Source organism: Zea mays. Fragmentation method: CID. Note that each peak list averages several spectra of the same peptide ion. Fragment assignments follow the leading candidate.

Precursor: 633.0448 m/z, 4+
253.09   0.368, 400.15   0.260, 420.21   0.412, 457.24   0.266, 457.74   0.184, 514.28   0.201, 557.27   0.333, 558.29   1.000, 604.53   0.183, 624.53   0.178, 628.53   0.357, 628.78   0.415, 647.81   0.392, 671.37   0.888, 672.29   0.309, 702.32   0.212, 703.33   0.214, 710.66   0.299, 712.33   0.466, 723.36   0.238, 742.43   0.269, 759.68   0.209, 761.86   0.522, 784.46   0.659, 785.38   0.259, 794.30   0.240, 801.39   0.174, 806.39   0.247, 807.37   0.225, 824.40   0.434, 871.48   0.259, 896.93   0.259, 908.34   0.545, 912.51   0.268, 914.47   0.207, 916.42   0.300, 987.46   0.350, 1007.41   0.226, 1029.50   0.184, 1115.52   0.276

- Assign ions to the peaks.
  420.21 (y4); 557.27 (y5); 672.29 (y6); 785.38 (y7); 916.42 (y8); 1029.50 (y9); 647.81 (y11²⁺); 712.33 (y12²⁺); 761.86 (y13²⁺); 896.93 (y16²⁺); 710.66 (y19³⁺); 759.68 (y20³⁺); 253.09 (b2); 400.15 (b3); 794.30 (b7); 908.34 (b8); 1007.41 (b9); 703.33 (y12-H2O²⁺); 628.53 (prec-H2O⁴⁺); 628.78 (prec-NH3⁴⁺)

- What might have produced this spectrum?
  DHFSSYGNVVEHQIMLDHSTGR
Conf.: 99%
Could also be: none